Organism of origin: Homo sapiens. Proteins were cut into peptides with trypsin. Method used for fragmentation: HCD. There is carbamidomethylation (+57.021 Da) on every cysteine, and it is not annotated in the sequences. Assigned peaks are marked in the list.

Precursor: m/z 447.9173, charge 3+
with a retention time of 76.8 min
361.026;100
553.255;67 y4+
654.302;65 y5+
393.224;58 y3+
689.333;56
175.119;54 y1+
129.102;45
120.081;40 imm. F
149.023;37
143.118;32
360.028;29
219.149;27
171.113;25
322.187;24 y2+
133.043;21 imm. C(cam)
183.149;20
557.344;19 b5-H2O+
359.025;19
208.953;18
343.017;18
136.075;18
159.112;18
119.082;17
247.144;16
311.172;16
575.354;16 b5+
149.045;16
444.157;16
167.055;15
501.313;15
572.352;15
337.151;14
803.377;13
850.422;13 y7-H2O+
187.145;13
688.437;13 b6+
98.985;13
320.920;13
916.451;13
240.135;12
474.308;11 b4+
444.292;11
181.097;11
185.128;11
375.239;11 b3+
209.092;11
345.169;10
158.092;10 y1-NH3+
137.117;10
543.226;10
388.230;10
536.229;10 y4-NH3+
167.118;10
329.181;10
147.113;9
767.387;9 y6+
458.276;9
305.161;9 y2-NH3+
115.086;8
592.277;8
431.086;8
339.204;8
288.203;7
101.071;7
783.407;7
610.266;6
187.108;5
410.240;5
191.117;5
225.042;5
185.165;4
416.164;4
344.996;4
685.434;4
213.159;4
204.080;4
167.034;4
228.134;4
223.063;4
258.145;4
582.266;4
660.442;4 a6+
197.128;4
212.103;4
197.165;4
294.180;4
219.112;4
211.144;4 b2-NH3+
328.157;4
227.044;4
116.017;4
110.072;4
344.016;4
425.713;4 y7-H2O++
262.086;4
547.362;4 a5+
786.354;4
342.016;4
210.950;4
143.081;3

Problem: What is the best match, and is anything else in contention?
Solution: KVFVTLTCAFR [0.99]

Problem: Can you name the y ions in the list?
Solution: y1, y2, y3, y4, y5 and y6.

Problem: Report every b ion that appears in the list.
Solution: b3, b4, b5 and b6.

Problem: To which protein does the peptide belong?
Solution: Beta-arrestin-2 (ARRB2, P32121), residues 53 to 63.

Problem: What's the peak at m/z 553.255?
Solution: The signal at m/z 553.255 corresponds to y4+, namely the last 4 residues (CAFR), charge 1+.